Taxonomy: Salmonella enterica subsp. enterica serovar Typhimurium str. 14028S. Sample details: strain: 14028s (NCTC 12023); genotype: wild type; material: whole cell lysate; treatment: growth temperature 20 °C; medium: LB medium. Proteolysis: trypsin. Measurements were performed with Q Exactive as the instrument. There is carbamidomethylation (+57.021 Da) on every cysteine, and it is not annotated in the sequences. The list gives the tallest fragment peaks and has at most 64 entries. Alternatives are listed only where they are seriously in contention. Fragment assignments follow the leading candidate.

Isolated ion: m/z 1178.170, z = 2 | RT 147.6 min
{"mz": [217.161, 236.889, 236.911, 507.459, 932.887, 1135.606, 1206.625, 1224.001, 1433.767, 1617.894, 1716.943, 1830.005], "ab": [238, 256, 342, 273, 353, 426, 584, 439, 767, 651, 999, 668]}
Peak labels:
* 1135.606 = y11
* 1206.625 = y12
* 1433.767 = y14
* 1617.894 = y16
* 1716.943 = y17
* 1830.005 = y18
Match: LANQVIVALNIAAMSEALTLATK
P(correct): 90%
Mods: none
Molecular formula: C104H183N27O32S
Matched intensity: 68%
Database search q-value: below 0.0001
Residues whose order the peaks leave open: L1-V5, A8-L9, N10-I11, A13-K23